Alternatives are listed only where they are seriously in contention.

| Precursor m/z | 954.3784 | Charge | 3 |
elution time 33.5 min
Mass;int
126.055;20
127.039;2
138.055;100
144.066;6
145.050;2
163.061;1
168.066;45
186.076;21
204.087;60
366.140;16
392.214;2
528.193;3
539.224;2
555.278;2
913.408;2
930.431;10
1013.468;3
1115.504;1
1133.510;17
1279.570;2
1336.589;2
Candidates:
1. NFN(HexNAc4Hex6Fuc1)YSASK	90%
Elemental formula: C115H181N15O68; Calculated monoisotopic mass: 2860.1166 Da; Precursor mass error: -1.1 ppm; Share of listed intensity explained: 90%; Bond coverage: 2 of 7; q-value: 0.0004; Protein's organism: Mus musculus; Precursor neutral mass: 2860.113 Da; Residues the ladder does not order: N1-N3, S5-K8
Fragment assignments:
138.06,HexNAc fragment
204.09,HexNAc
168.07,HexNAc-2H2O
186.08,HexNAc-H2O
1133.51,Y1+
366.14,HexHexNAc
930.43,Y0+
144.07,HexNAc fragment
528.19,Hex2HexNAc
1336.59,Y2+
392.21,y4+
539.22,b4+
1279.57,Y1+Fuc+
555.28,y5+

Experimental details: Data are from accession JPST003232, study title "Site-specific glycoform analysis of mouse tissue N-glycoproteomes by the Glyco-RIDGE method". The material is from Mus musculus. Experimental condition: material: pancreas. Digestion enzyme: trypsin. MS used: LTQ Orbitrap Velos.